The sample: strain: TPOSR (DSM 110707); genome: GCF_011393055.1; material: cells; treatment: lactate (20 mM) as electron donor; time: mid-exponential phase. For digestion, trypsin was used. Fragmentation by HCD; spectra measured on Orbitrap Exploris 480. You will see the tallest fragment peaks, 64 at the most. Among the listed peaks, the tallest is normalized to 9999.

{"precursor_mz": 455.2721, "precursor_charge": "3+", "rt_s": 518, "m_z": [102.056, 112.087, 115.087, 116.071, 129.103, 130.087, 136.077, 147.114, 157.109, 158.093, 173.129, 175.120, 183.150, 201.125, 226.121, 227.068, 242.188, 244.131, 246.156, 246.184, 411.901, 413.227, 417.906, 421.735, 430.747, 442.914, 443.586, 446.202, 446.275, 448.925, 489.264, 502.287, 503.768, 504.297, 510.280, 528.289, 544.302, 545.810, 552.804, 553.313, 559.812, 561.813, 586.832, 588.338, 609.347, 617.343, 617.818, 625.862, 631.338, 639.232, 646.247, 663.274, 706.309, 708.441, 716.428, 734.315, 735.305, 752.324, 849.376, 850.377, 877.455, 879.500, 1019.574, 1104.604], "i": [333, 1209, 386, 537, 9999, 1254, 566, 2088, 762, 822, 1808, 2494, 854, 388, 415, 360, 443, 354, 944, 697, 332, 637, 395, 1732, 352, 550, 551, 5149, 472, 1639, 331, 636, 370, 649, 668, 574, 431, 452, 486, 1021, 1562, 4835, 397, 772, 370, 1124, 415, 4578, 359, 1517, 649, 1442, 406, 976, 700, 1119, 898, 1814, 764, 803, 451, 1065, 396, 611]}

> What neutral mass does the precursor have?
Using (m/z − 1.00728) × 3, the mass is 1362.794 Da.

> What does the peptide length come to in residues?
The peptide is 11 residues long.

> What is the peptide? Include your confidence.
1. LKDKYKNEVVK - secure

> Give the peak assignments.
102.056 immonium E | 129.103 y1-H2O | 130.087 y1-NH3 | 136.077 immonium Y | 147.114 y1 | 173.129 y3++ | 242.188 b2 | 246.184 y2 | 504.297 y8++ | 510.280 b8++ | 552.804 y9-H2O++ | 559.812 b9++ | 561.813 y9++ | 588.338 y5 | 609.347 b10++ | 617.343 y10-NH3++ | 625.862 y10++ | 631.338 b5-NH3 | 716.428 y6 | 879.500 y7 | 1104.604 y9-H2O

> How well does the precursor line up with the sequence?
A theoretical m/z of 455.2696 puts the error at +5.4 ppm.

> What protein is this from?
Large ribosomal subunit protein uL5 (rplE, A0A1M6G908, Desulfofundulus thermosubterraneus), residues 4 to 14.

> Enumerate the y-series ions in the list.
y1, y2, y3, y5, y6, y7, y8, y9 and y10.